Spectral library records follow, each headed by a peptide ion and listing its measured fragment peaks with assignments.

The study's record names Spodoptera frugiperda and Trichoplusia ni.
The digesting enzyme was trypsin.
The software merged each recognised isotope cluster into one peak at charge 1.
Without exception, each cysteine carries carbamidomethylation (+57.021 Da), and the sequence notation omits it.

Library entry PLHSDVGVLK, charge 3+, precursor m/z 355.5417
110.07  66% imm. H
120.08  10%
129.10  80% y_1-H2O+
130.09  59% y_1-NH3+
138.07  4%
147.11  68% y_1+
157.06  4%
157.10  11% internal VG
160.61  14%
166.06  6%
174.61  11% b_3++
175.12  8%
183.15  6% a_2+
185.16  5%
187.11  5%
187.14  8%
203.07  5% internal SD
204.12  4%
209.12  4% b_4-H2O++
211.14  3% b_2+
218.12  7% b_4++
223.16  7% internal LH-CO
225.10  7% internal HS
225.16  4%
230.13  4%
230.64  6%
231.11  4%
234.12  5%
239.64  7%
242.19  9% y_2-H2O+
251.15  23% internal LH
256.16  9% internal VGV
260.20  56% y_2+
270.18  7% internal GVL
279.14  6%
292.10  5%
322.11  8% internal HSD-H2O
322.19  7%
340.13  26% internal HSD
348.20  23% b_3+
359.16  4% internal SDVG
359.26  5% y_3+
366.18  7%
416.29  36% y_4+
435.27  4%
453.21  12% internal LHSD
463.19  4%
496.21  4%
514.24  4%
515.35  9% y_5+
521.26  3%
532.25  32% b_5-H2O+
550.26  100% b_5+
595.28  4%
603.32  9%
607.28  3%
621.33  12%
678.36  15% a_7+
688.34  13% b_7-H2O+
692.39  5%
706.35  32% b_7+
717.41  7% y_7+
836.46  5% y_8-H2O+
854.47  8% y_8+
Confidence in the match: secure, 99%

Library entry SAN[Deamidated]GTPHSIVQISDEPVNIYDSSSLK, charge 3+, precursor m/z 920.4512
110.07  11% imm. H
120.08  15%
129.10  17% y_1-H2O+
130.09  12% y_1-NH3+
131.08  39% a_2+
136.08  14% imm. Y
147.11  24% y_1+
159.08  24% b_2+
169.13  47% internal PV-CO
175.12  12%
197.13  31% internal PV
200.14  11% internal VQ-CO
201.12  11% internal SI
203.07  16% internal SD
214.15  9%
228.13  20% internal VQ
235.12  8%
244.09  9% internal AN[Deamidated]G
244.17  8%
245.08  13% internal DE
311.17  41% internal PVN
332.11  10% internal SDE
347.23  10% y_3+
424.26  12% internal PVNI
434.26  10% y_4+
442.30  15%
521.29  36% y_5+
611.82  17% y_11++
636.32  27% y_6+
662.36  9% internal PHSIVQ
708.33  11%
753.32  10% b_8+
799.38  83% y_7+
807.40  16%
820.42  8%
838.40  9% a_9+
848.39  14% b_9-H2O+
866.40  26% b_9+
912.47  29% y_8+
935.46  33%
947.46  11% b_10-H2O+
965.47  43% b_10+
1009.49  10% y_9-NH3+
1026.51  77% y_9+
1048.54  9%
1075.51  11% b_11-H2O+
1075.52  15%
1093.53  77% b_11+
1125.58  19% y_10+
1136.56  11%
1162.59  11%
1206.61  40% b_12+
1222.63  100% y_11+
1233.62  12%
1304.65  11%
1333.66  12% y_12-H2O+
1351.68  13% y_12+
1408.67  10% b_14+
1466.70  14% y_13+
1537.71  21% b_15+
1553.73  8% y_14+
1554.74  10% y_14+ iso1
1837.90  10%
1839.84  18%
Confidence in the match: probable, 90%

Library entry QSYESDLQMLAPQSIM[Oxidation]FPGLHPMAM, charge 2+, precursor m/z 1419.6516
110.07  10% imm. H
136.08  56% imm. Y
198.09  12% b_2-H2O+
201.12  8% internal SI
216.10  11% b_2+
226.12  11% internal PQ
229.10  9% internal PM
235.12  14% internal HP
242.15  15% internal LQ
251.10  7% internal SY
260.11  8% internal QM
293.11  34% internal YE
314.10  9% internal ESD-H2O
332.11  9% internal ESD
348.15  9%
357.18  10% internal DLQ
361.15  9% b_3-H2O+
362.13  20% b_3-NH3+
373.19  12% internal LQM
377.23  15%
379.16  9% b_3+
380.14  15% internal SYE
405.22  38% internal PGLH
427.19  8%
444.21  18% internal SDLQ
445.20  10%
449.19  18% y_4+
490.19  13% b_4-H2O+
491.18  56% b_4-NH3+
508.20  10% b_4+
552.29  8%
555.24  9%
564.19  9%
568.24  18%
573.26  10%
578.21  8% b_5-NH3+
586.25  11% y_5+
674.24  8%
675.22  18%
692.25  23% b_6-H2O+
693.24  25% b_6-NH3+
710.26  10% b_6+
805.32  14%
806.32  23% b_7-NH3+
823.35  12% b_7+
853.40  79% y_8+
869.40  9%
933.39  20% b_8-H2O+
951.40  8% b_8+
1000.47  15% y_9+
1060.56  38%
1064.44  8% b_9-H2O+
1065.42  15% b_9-NH3+
1083.50  9%
1124.56  12%
1125.55  8%
1347.61  9% y_12+
1466.76  9%
1508.73  100% y_14-CH4SO+
1565.87  8%
1572.74  72% y_14+
1579.77  33% y_15-CH4SO+
1643.78  19% y_15+
1823.90  8% y_17-CH4SO+
Confidence in the match: secure, 99%